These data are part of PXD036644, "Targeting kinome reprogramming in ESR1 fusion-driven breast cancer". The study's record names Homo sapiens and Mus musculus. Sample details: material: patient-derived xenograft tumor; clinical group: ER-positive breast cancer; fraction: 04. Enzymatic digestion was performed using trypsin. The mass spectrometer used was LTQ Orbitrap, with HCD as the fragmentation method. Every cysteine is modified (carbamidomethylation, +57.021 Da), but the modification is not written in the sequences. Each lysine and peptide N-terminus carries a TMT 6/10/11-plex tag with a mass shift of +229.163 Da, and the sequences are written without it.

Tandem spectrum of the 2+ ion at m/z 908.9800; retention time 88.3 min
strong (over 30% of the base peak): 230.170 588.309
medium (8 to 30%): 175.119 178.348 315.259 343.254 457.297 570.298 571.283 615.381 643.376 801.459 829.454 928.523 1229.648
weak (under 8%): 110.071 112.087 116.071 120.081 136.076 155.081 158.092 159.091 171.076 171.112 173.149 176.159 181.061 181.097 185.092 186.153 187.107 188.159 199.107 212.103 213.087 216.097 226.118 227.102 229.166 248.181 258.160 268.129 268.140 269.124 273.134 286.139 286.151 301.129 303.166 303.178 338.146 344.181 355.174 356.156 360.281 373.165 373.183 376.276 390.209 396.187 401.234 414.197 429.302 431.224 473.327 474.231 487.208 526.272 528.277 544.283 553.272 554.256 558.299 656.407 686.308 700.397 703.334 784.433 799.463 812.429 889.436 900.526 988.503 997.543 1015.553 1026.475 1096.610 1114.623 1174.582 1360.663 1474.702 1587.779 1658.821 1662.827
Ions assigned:
- 175.119: y1 +R
- 303.178: y2 +Q
- 390.209: y3 +S
- 588.309: y5 +PT
- 703.334: y6 +D
- 889.436: y8 +SV
- 988.503: y9 +V
- 1174.582: y10 +W
- 1360.663: y11 +W
- 1474.702: y12 +N
- 343.254: b1 +L
- 457.297: b2 +N
- 643.376: b3 +W
- 829.454: b4 +W
- 928.523: b5 +V
- 1015.553: b6 +S
- 1114.623: b7 +V
- 1229.648: b8 +D
- 158.092: y1-NH3
- 286.151: y2-NH3
- 373.183: y3-NH3
- 474.231: y4-NH3
- 570.298: y5-H2O
- 571.283: y5-NH3
- 686.308: y6-NH3
- 812.429: b4-NH3
- 997.543: b6-H2O
- 1096.610: b7-H2O
- 315.259: a1
- 429.302: a2
- 615.381: a3
- 801.459: a4
- 900.526: a5
- 171.112: int PT-CO
- 181.097: int PT-H2O
- 185.092: int DP-CO
- 187.107: int VS
- 199.107: int PT
- 213.087: int DP
- 216.097: int SQ
- 268.129: int PTS-H2O
- 273.134: int NW-CO
- 286.139: int PTS
- 301.129: int NW
- 373.165: int WW
- 414.197: int PTSQ
- 487.208: int NWW
- 112.087: immonium R-NH3
- 159.091: immonium W
- 230.170: tag ion
Rank 1: LNWWVSVDPTSQR
Confidence: 99%
Mods: only the fixed ones
Chemical formula: C80[13C]4H126N21[15N]O23
Theoretical neutral mass: 1815.9471 Da
Precursor mass error: -0.9 ppm
Explained intensity: 81%
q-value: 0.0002
From protein: OTU domain-containing protein 7B (OTUD7B, Q6GQQ9)
Position in protein: 170-182
Species: Homo sapiens
Neutral mass: 1815.945 Da
Order not shown by the fragments: P9-T10